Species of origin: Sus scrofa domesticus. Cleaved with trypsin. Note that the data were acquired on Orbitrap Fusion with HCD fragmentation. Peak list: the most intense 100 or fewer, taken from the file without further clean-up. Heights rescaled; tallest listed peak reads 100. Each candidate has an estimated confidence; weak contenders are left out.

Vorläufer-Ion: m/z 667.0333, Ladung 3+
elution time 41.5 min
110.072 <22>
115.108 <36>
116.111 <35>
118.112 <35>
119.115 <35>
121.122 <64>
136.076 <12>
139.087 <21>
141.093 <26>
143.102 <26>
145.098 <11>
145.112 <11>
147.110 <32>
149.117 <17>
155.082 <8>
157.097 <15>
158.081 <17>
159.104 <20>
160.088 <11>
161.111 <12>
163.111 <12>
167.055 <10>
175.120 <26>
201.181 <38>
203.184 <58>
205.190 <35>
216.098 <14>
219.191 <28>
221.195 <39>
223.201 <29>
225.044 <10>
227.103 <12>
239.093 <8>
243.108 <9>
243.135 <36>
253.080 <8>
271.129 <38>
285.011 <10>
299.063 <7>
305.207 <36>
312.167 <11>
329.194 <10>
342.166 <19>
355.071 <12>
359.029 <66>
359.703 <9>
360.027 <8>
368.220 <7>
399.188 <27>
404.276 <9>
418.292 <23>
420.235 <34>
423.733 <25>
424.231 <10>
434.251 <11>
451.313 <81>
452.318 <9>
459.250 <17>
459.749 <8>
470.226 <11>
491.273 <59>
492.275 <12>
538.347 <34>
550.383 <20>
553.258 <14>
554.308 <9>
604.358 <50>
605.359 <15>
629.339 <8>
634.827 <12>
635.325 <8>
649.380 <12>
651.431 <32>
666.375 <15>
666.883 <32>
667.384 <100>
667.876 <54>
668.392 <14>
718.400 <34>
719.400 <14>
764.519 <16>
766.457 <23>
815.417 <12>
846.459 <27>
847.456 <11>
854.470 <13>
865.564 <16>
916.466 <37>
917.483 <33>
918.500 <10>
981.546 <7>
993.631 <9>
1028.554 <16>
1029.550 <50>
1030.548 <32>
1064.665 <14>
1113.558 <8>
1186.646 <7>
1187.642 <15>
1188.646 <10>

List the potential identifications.
(itraq8)-DALNQATSQVESK(itraq8) - almost certain

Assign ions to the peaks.
451.313 y1+
538.347 y2+
766.457 y4+
981.546 y6+
420.235 b1+
491.273 b2+
604.358 b3+
718.400 b4+
846.459 b5+
917.483 b6+
649.380 y3-H2O+
115.108 reporter ion
116.111 reporter ion
118.112 reporter ion
119.115 reporter ion
121.122 reporter ion
452.318 y1+ M+1
492.275 b2+ M+1
605.359 b3+ M+1
719.400 b4+ M+1
847.456 b5+ M+1

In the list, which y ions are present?
y1, y2, y4 and y6.

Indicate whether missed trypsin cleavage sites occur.
Missed cleavages: none.

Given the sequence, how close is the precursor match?
The m/z calculates to 667.0354, so the error is -3.1 ppm.

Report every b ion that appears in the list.
b1, b2, b3, b4, b5 and b6.